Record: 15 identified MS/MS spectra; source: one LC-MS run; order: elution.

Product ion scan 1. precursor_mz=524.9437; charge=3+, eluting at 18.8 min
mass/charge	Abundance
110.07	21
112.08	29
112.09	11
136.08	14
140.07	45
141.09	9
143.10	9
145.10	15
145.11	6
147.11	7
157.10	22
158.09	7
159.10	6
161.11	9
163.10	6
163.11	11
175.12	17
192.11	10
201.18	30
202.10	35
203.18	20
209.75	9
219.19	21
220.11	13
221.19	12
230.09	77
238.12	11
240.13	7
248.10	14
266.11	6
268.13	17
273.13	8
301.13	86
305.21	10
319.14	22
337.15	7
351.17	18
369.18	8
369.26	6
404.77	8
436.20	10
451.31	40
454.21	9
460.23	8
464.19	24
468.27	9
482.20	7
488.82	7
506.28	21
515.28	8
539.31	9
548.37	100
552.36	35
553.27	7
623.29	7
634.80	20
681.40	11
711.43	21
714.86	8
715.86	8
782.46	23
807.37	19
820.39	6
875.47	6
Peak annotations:
175.12 y1
460.23 y6
623.29 y7
807.37 y9
553.27 y12++
468.27 b1
539.31 b2
158.09 y1-NH3
112.09 imm(R-NH3)
136.08 imm(Y)
305.21 cleaved tag
Peptide call: [iTRAQ8plex]-YAARPSYGGGGGR - highly likely
Theoretical neutral mass: 1571.8111 Da
Order taken from the database: A3-R4, P5-S6

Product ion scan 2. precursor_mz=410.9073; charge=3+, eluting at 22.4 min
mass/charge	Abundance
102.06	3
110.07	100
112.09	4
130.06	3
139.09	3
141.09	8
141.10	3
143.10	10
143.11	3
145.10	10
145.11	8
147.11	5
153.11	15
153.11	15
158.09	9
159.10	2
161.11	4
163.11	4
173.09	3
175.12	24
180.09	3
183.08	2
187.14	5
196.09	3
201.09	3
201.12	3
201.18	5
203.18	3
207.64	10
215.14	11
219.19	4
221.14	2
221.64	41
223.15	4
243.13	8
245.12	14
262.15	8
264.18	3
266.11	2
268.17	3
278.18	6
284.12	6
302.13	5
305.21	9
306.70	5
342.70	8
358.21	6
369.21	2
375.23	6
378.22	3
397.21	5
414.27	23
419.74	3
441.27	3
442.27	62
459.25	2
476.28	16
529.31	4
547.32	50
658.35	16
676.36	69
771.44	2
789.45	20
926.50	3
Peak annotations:
175.12 y1
262.15 y2
375.23 y3
476.28 y4
547.32 y5
676.36 y6
789.45 y7
442.27 b1
221.64 b1++
278.18 b2++
342.70 b3++
378.22 b4++
158.09 y1-NH3
245.12 y2-NH3
358.21 y3-NH3
459.25 y4-NH3
529.31 y5-H2O
658.35 y6-H2O
771.44 y7-H2O
369.21 b4-H2O++
419.74 b5-H2O++
414.27 a1
173.09 int AT
183.08 int EA-H2O
187.14 int TL-CO
201.09 int EA
201.12 int LS
215.14 int TL
243.13 int IE
284.12 int EAT-H2O
302.13 int EAT
102.06 imm(E)
110.07 imm(H)
112.09 imm(R-NH3)
305.21 cleaved tag
Peptide call: [iTRAQ8plex]-HIEATLSR - almost certain
Theoretical neutral mass: 1229.7035 Da
Order taken from the database: none

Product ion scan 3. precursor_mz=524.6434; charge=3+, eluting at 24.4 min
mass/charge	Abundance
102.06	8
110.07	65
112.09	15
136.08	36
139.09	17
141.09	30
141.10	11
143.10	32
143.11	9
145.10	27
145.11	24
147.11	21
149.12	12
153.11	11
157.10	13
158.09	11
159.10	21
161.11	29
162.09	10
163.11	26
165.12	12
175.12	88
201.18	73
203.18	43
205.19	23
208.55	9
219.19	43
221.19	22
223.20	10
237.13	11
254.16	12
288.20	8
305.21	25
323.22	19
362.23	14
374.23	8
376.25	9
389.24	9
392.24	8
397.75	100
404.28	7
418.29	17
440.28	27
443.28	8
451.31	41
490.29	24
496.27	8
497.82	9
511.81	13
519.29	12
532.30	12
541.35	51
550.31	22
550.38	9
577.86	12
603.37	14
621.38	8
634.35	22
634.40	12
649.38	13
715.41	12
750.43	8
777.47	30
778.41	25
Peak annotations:
175.12 y1
288.20 y2
541.35 y5
397.75 y7++
511.81 y9++
392.24 b1
550.31 b3
649.38 b4
778.41 b5
158.09 y1-NH3
777.47 y7-NH3
389.24 y7-NH3++
532.30 b3-H2O
634.35 b10-NH3++
621.38 a4
750.43 a5
102.06 imm(E)
112.09 imm(R-NH3)
305.21 cleaved tag
Peptide call: [iTRAQ8plex]-SGTVEPRPGVLR - almost certain
Theoretical neutral mass: 1570.9098 Da
Order taken from the database: G2-T3, P6-R7, P8-V10

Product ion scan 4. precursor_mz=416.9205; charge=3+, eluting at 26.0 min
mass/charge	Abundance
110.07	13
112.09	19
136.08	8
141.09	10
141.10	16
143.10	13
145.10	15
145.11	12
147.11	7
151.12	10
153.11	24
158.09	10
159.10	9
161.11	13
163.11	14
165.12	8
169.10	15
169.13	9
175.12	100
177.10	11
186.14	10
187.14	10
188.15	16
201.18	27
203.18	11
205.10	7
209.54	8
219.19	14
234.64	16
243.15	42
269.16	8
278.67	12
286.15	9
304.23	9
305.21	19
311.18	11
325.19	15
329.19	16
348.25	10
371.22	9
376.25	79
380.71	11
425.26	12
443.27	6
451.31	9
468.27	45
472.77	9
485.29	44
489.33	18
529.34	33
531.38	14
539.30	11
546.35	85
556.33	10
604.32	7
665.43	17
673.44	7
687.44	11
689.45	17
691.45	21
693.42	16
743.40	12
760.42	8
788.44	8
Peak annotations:
175.12 y1
485.29 y4
243.15 y4++
556.33 y5
278.67 y5++
760.42 y7
380.71 y7++
376.25 b1
489.33 b2
546.35 b3
693.42 b4
158.09 y1-NH3
371.22 y3-NH3
468.27 y4-NH3
234.64 y4-NH3++
539.30 y5-NH3
743.40 y7-NH3
348.25 a1
665.43 a4
141.10 int AP-CO
169.10 int AP
177.10 int GF-CO
205.10 int GF
311.18 int PGR
112.09 imm(R-NH3)
305.21 cleaved tag
Peptide call: [iTRAQ8plex]-ALGFAPGRR - almost certain
Theoretical neutral mass: 1247.7405 Da
Order taken from the database: P6-R8

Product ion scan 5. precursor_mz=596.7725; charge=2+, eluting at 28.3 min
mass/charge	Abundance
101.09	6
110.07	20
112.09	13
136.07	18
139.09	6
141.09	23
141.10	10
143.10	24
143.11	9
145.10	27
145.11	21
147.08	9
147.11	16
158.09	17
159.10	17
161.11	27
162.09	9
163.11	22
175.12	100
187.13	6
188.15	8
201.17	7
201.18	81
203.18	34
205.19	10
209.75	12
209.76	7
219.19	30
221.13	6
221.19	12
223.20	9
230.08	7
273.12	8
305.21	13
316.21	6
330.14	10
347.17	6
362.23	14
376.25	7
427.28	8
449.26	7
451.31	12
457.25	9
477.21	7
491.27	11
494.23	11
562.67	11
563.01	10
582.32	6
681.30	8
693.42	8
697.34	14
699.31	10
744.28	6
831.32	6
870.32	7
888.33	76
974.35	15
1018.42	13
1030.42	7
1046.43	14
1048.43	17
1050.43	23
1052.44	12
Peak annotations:
175.12 y1
347.17 y3
494.23 y4
744.28 y6
831.32 y7
362.23 b1
449.26 b2
699.31 b4
1018.42 b7
158.09 y1-NH3
273.12 y2-NH3
330.14 y3-NH3
477.21 y4-NH3
681.30 b4-H2O
112.09 imm(R-NH3)
305.21 cleaved tag
Peptide call: [iTRAQ8plex]-GSC[Methylthio]TFGDR - almost certain
Theoretical neutral mass: 1191.5319 Da
Order taken from the database: C3-T4, G6-D7

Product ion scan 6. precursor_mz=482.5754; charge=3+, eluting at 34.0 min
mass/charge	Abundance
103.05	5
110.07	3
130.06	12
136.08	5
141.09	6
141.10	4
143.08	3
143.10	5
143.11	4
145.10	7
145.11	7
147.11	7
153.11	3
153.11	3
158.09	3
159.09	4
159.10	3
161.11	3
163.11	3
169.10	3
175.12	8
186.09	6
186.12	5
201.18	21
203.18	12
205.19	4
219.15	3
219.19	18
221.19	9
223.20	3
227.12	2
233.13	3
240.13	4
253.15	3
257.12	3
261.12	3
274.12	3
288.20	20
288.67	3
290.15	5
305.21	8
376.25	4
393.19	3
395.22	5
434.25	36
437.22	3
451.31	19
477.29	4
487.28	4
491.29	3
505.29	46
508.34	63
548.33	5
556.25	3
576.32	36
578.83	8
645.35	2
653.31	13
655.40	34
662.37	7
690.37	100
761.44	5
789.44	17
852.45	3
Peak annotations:
175.12 y1
393.19 y3
556.25 y4
653.31 y5
491.29 b1
158.09 y1-NH3
136.08 imm(Y)
159.09 imm(W)
305.21 cleaved tag
Peptide call: [iTRAQ8plex]-WSSQPYMSR - highly likely
Theoretical neutral mass: 1444.7076 Da
Order taken from the database: S2-Q4, M7-S8

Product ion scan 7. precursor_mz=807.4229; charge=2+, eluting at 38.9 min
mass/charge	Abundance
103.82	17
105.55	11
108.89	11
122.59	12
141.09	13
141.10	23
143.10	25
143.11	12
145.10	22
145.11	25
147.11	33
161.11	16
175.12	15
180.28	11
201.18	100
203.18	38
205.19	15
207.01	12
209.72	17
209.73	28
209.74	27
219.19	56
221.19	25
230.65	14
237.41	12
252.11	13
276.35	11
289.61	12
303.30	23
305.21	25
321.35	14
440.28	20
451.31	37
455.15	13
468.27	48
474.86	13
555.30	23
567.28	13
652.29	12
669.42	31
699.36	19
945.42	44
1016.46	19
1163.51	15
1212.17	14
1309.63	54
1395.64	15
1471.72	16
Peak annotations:
451.31 y1
669.42 y3
468.27 b1
555.30 b2
699.36 b4
945.42 b6
1016.46 b7
440.28 a1
305.21 cleaved tag
Peptide call: [iTRAQ8plex]-YSGSMDAFK[iTRAQ8plex] - almost certain
Theoretical neutral mass: 1612.8381 Da
Order taken from the database: G3-S4, M5-D6

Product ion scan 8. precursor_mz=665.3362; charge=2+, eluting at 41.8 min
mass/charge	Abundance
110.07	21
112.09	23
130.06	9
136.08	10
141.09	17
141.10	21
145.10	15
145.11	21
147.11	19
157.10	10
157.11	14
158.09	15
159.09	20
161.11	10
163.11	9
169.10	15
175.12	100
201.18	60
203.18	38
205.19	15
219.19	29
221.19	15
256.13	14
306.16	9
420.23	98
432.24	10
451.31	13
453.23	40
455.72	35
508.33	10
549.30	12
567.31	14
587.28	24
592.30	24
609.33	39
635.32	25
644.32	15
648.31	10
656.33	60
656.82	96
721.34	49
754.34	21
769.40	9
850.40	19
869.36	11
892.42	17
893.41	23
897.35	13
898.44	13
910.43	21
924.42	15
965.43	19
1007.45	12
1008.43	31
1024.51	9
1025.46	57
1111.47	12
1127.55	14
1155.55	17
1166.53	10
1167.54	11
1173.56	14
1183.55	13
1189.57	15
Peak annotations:
175.12 y1
306.16 y2
453.23 y3
609.33 y4
910.43 y6
455.72 y6++
420.23 b1
721.34 b3
1024.51 b5
1155.55 b6
157.11 y1-H2O
158.09 y1-NH3
592.30 y4-NH3
892.42 y6-H2O
893.41 y6-NH3
656.33 parent-H2O++
656.82 parent-NH3++
112.09 imm(R-NH3)
159.09 imm(W)
Peptide call: [iTRAQ8plex]-DWDRFMR - almost certain
Theoretical neutral mass: 1328.6602 Da
Order taken from the database: W2-D3

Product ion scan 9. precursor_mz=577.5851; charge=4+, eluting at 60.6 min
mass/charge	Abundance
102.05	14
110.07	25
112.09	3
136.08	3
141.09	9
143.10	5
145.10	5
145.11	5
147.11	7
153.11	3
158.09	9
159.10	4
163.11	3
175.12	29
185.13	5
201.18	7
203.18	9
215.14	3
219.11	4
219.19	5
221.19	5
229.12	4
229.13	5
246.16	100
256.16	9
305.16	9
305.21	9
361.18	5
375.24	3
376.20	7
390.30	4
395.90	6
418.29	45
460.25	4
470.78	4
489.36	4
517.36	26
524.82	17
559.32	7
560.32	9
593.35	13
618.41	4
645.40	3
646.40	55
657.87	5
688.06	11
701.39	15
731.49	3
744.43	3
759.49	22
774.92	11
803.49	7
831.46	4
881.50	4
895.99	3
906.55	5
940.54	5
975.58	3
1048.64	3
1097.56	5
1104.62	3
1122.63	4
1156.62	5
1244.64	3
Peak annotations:
175.12 y1
246.16 y2
361.18 y3
460.25 y4
559.32 y5
1048.64 y7
524.82 y7++
593.35 y8++
395.90 y8+++
657.87 y9++
701.39 y10++
774.92 y11++
831.46 y12++
895.99 y13++
418.29 b1
517.36 b2
646.40 b3
759.49 b4
906.55 b5
1122.63 b7
688.06 b13+++
158.09 y1-NH3
229.13 y2-NH3
975.58 b6-H2O
1104.62 b7-H2O
390.30 a1
489.36 a2
618.41 a3
731.49 a4
229.12 int VE
102.05 imm(E)
110.07 imm(H)
112.09 imm(R-NH3)
Peptide call: [iTRAQ8plex]-LVELFSEHGK[iTRAQ8plex]VVDAR - almost certain
Theoretical neutral mass: 2306.3208 Da
Order taken from the database: G9-K10

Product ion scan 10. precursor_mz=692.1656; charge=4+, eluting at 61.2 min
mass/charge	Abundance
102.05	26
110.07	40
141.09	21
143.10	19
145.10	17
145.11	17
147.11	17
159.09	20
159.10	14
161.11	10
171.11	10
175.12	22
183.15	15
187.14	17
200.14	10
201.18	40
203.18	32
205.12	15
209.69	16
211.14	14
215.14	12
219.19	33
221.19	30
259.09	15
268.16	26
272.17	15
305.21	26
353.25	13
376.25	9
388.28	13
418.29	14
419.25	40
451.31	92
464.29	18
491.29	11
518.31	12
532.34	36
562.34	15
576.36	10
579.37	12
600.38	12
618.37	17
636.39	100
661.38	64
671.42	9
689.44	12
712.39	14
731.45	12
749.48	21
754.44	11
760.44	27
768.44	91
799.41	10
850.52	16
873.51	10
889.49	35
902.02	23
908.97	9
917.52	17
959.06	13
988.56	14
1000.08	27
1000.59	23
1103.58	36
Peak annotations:
451.31 y1
579.37 y2
636.39 y3
749.48 y4
850.52 y5
419.25 b1
532.34 b2
661.38 b3
760.44 b4
889.49 b5
988.56 b6
1103.58 b7
768.44 b8++
873.51 b10++
902.02 b11++
562.34 y2-NH3
1000.08 b13-H2O++
171.11 int LG
183.15 int PL-CO
187.14 int LT-CO
211.14 int PL
215.14 int LT
268.16 int PLG
102.05 imm(E)
305.21 cleaved tag
Peptide call: [iTRAQ8plex]-NIEVEVDK[iTRAQ8plex]PLGLTLGQK[iTRAQ8plex] - almost certain
Theoretical neutral mass: 2764.6467 Da
Order taken from the database: P9-L10

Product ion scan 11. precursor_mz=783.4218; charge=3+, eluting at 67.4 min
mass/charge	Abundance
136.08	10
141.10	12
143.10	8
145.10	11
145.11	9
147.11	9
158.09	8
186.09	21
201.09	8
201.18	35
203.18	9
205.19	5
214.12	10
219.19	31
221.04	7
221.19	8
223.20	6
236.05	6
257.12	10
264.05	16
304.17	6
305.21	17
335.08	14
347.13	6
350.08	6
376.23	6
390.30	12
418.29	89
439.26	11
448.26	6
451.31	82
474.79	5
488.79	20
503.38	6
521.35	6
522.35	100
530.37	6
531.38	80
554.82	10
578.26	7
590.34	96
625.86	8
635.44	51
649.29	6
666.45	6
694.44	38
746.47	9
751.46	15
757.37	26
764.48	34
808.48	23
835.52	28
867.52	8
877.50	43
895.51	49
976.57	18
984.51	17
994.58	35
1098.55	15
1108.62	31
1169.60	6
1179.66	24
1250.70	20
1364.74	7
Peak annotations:
451.31 y1
522.35 y2
635.44 y3
764.48 y4
835.52 y5
984.51 y6
1098.55 y7
1169.60 y8
418.29 b1
531.38 b2
694.44 b3
751.46 b4
808.48 b5
895.51 b6
994.58 b7
1108.62 b8
1179.66 b9
1250.70 b10
1364.74 b11
746.47 y4-H2O
877.50 b6-H2O
976.57 b7-H2O
390.30 a1
503.38 a2
666.45 a3
867.52 a6
158.09 int NA-CO
186.09 int NA
201.09 int AE
214.12 int VN
221.04 int C[Methylthio]A
236.05 int NC[Methylthio]-CO
257.12 int NAA
264.05 int NC[Methylthio]
335.08 int ANC[Methylthio]
350.08 int C[Methylthio]AE
136.08 imm(Y)
305.21 cleaved tag
Peptide call: [iTRAQ8plex]-IIYGGSVNAANC[Methylthio]AELAK[iTRAQ8plex] - almost certain
Theoretical neutral mass: 2347.2489 Da
Order taken from the database: none

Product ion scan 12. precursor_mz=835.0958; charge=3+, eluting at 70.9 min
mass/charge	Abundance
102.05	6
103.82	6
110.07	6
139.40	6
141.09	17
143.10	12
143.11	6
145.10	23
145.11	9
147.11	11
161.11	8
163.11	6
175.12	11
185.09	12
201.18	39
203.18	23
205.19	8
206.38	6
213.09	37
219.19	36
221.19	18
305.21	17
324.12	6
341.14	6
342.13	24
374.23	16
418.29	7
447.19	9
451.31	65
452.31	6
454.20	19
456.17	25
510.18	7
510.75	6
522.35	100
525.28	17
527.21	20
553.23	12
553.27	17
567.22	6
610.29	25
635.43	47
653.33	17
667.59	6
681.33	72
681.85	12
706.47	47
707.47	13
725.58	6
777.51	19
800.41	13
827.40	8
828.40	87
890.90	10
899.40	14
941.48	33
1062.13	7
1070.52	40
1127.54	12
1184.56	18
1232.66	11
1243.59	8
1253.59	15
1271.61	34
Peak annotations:
451.31 y1
522.35 y2
635.43 y3
706.47 y4
777.51 y5
1232.66 y9
454.20 b1
553.27 b2
610.29 b3
681.33 b4
828.40 b5
941.48 b6
1070.52 b7
1127.54 b8
1184.56 b9
1271.61 b10
1253.59 b10-H2O
525.28 a2
653.33 a4
800.41 a5
185.09 int SP
213.09 int PD
324.12 int PDE-H2O
342.13 int PDE
456.17 int PDEN
527.21 int PDENA
102.05 imm(E)
305.21 cleaved tag
Peptide call: [iTRAQ8plex]-C[Methylthio]VGAFLEGGSPDENAAIAK[iTRAQ8plex] - almost certain
Theoretical neutral mass: 2502.2708 Da
Order taken from the database: P11-N14

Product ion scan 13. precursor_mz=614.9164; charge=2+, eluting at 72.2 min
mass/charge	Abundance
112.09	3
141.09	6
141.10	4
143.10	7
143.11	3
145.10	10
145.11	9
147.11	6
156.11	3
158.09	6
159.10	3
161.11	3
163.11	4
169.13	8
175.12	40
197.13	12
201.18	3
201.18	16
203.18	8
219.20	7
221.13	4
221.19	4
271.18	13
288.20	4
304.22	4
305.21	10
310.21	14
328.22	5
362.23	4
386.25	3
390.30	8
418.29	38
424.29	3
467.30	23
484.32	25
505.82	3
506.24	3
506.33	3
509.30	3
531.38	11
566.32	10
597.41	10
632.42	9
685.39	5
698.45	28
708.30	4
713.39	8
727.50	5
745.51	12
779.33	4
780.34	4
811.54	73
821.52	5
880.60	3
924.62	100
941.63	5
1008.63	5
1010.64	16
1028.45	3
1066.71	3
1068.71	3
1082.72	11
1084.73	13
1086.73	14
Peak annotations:
175.12 y1
288.20 y2
484.32 y4
597.41 y5
698.45 y6
811.54 y7
418.29 b1
531.38 b2
632.42 b3
745.51 b4
941.63 b6
158.09 y1-NH3
271.18 y2-NH3
467.30 y4-NH3
727.50 b4-H2O
390.30 a1
169.13 int PV-CO
197.13 int PV
310.21 int LPV
328.22 int LTL
112.09 imm(R-NH3)
305.21 cleaved tag
Peptide call: [iTRAQ8plex]-ILTLPVLR - almost certain
Theoretical neutral mass: 1227.8221 Da
Order taken from the database: P5-V6
Looks chimeric with: [iTRAQ8plex]-GFGFVTFASDEAMR, 3+, precursor 613.64. Ions: y4 506.24, b2 509.30, b3 566.32, y6 708.30, b4 713.39, y7 779.33

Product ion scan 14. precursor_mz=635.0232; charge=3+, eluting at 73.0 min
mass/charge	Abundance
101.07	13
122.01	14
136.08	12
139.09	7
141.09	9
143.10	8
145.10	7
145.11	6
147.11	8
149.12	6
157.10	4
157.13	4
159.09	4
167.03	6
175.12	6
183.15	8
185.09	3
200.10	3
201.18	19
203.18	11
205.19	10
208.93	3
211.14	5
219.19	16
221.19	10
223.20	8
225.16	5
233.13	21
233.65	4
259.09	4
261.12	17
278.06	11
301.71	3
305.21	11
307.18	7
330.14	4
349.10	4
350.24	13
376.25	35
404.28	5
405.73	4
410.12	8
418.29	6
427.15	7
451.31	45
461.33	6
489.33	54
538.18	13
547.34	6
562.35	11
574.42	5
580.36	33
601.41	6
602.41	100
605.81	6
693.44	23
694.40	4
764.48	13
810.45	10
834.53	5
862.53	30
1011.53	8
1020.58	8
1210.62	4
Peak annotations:
451.31 y1
580.36 y2
693.44 y3
764.48 y4
376.25 b1
489.33 b2
602.41 b3
862.53 b5
1011.53 b6
1210.62 b8
562.35 y2-H2O
461.33 a2
574.42 a3
834.53 a5
183.15 int LP-CO
200.10 int QA
211.14 int LP
233.13 int PY-CO
261.12 int PY
278.06 int C[Methylthio]Q
349.10 int C[Methylthio]QA
410.12 int PYC[Methylthio]
538.18 int PYC[Methylthio]Q
101.07 imm(Q)
136.08 imm(Y)
Peptide call: [iTRAQ8plex]-AILPYC[Methylthio]QALEK[iTRAQ8plex] - almost certain
Theoretical neutral mass: 1902.0568 Da
Order taken from the database: P4-Y5

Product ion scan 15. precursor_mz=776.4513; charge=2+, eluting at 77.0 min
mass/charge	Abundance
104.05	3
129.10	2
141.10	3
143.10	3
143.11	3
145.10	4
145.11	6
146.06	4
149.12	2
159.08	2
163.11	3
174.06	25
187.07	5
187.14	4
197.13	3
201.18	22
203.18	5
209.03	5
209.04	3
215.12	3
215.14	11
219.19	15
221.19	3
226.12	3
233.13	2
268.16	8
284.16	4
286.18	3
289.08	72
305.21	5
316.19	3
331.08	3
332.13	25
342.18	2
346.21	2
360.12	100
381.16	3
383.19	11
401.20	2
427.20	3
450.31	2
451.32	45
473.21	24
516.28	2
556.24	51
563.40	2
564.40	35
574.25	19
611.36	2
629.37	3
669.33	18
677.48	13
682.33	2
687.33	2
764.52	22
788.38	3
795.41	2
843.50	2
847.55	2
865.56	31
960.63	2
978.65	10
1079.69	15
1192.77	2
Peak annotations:
451.32 y1
564.40 y2
677.48 y3
764.52 y4
865.56 y5
978.65 y6
1079.69 y7
1192.77 y8
174.06 b1
289.08 b2
360.12 b3
473.21 b4
574.25 b5
687.33 b6
788.38 b7
847.55 y5-H2O
960.63 y6-H2O
556.24 b5-H2O
669.33 b6-H2O
146.06 a1
332.13 a3
159.08 int DA-CO
187.07 int DA
187.14 int LT-CO
197.13 int LT-H2O
215.14 int LT
268.16 int ALT-H2O
286.18 int ALT
316.19 int TLT
401.20 int DALT
104.05 imm(M)
305.21 cleaved tag
Peptide call: [Acetyl]-MDALTLTSLLK[iTRAQ8plex] - almost certain
Theoretical neutral mass: 1550.8896 Da
Order taken from the database: none

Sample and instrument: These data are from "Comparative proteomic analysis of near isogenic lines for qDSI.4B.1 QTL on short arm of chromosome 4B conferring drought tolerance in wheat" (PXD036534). organism=Triticum aestivum. The sample: strain: near-isogenic line pair qDSI.4B.1-8; material: flag leaf; time: 7 days after anthesis; fraction: 8. Digestion of the proteins employed trypsin. The experiment used Q Exactive HF as its mass spectrometer.